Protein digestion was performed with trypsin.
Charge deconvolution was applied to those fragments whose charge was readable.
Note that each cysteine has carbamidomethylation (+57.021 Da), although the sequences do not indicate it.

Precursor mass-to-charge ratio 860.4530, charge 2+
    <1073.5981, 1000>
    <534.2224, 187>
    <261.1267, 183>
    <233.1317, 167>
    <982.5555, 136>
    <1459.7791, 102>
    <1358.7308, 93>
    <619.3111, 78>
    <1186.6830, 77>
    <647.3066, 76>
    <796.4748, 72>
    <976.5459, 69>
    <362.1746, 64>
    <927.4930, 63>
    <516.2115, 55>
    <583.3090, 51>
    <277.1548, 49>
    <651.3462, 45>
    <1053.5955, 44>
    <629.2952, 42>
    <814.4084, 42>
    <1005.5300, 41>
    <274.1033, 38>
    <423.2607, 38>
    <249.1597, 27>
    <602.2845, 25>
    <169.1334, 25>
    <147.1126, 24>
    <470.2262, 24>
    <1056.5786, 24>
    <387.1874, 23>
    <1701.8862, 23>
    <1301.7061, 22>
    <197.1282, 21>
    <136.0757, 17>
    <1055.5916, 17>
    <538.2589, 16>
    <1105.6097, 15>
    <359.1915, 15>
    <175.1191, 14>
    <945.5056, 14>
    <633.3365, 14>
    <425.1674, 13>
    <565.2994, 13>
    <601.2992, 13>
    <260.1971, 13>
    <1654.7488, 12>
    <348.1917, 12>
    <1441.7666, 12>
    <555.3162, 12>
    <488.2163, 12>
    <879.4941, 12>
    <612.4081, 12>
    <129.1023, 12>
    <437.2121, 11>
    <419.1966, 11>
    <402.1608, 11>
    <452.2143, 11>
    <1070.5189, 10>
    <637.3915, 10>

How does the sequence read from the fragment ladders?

The 2+ precursor ion, m/z 860.4530, has neutral mass 1718.891 Da.

y series (read from the C-terminus; start 19.018, water plus a proton):
y1 147.1126: +128.0948 = K
y2 260.1971: +113.0845 = L/I
y3 423.2607: +163.0636 = Y
y5 637.3915: +214.1308 = a gap (could be L/I + T, in either order)
y7 879.4941: +242.1026 = a gap (could be N + Q, in either order)
y8 976.5459: +97.0518 = P
y9 1073.5981: +97.0522 = P
y10 1186.6830: +113.0849 = L/I
y11 1301.7061: +115.0231 = D
y12 1358.7308: +57.0247 = G
y13 1459.7791: +101.0483 = T
Final y -> MH+: 260.12 = a gap (could be L/I + M(+15.99), or P + Y, in either order)

b ladder, read from the N-terminal end, beginning with a proton (1.007):
b2 261.1267: +260.1194 = a gap (could be L/I + M(+15.99), or P + Y, in either order)
b3 362.1746: +101.0479 = T
b4 419.1966: +57.0220 = G
b5 534.2224: +115.0258 = D
b6 647.3066: +113.0842 = L/I

Reading, N- to C-terminus: [260.1194 Da]TGDLPP[242.1026 Da][214.1308 Da]YLK (unresolved stretches are given as masses). L = Leu or Ile.

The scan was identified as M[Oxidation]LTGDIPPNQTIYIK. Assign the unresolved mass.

M[Oxidation]L accounts for the 260.1194 gap (calc. 260.119).
NQ accounts for the 242.1026 gap (calc. 242.102).
TI accounts for the 214.1308 gap (calc. 214.132).
The peptide's calculated mass is 1718.891 Da.

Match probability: 99%
Interpreted peaks:
129.1023 → y1-H2O
136.0757 → immonium Y
147.1126 → y1
197.1282 → b2-CH4SO
233.1317 → a2
249.1597 → int(IY-CO)
260.1971 → y2
261.1267 → b2
274.1033 → int(TGD)
277.1548 → int(IY)
362.1746 → b3
387.1874 → int(LTGD)
419.1966 → b4
423.2607 → y3
437.2121 → int(PPNQ)
470.2262 → b5-CH4SO
516.2115 → b5-H2O
534.2224 → b5
538.2589 → int(PPNQT)
583.3090 → b6-CH4SO
619.3111 → a6
629.2952 → b6-H2O
637.3915 → y5
647.3066 → b6
651.3462 → int(PPNQTI)
879.4941 → y7
976.5459 → y8
1055.5916 → y9-H2O
1056.5786 → y9-NH3
1073.5981 → y9
1186.6830 → y10
1301.7061 → y11
1358.7308 → y12
1441.7666 → y13-H2O
1459.7791 → y13